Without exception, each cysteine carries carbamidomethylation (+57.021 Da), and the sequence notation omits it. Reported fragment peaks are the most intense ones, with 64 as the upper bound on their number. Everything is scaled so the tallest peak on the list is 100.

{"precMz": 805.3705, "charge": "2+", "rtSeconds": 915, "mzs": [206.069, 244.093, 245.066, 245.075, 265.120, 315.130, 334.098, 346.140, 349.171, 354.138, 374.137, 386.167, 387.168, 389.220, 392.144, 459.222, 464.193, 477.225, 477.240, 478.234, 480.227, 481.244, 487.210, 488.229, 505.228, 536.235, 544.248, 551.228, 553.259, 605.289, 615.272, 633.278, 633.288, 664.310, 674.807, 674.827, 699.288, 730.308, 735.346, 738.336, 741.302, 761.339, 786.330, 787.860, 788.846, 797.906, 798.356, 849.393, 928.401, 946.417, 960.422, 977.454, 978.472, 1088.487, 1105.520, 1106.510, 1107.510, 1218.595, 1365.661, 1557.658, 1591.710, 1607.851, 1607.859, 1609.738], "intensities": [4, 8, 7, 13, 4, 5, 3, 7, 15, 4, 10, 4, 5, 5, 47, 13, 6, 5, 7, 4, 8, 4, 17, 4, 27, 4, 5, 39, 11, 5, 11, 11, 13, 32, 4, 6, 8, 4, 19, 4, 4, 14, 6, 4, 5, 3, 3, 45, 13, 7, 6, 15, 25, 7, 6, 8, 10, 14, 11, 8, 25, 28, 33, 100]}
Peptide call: FDEIFYMFENVR (probable)
Modified residues: none; Elemental formula: C76H104N16O21S; Backbone bonds with an ion: 2 of 11; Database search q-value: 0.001; Protein's organism: Saccharomyces cerevisiae; Order not shown by the fragments: F1-E3, F5-R12
Annotation: b(3)-H2O 374.137 | b(3) 392.144 | b(4) 505.228 | y(8)-H2O(2+) 544.248 | y(8)(2+) 553.259 | y(8)-NH3 1088.487 | y(8) 1105.520 | y(9) 1218.595 | prec 1609.738

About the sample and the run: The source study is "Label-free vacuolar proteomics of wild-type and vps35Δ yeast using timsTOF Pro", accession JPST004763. organism=Saccharomyces cerevisiae. Experimental condition: strain: BY4741; material: isolated vacuoles; genotype: vps35 deletion; time: stationary phase. Proteins were cut into peptides with trypsin. The mass spectrometer was timsTOF Pro.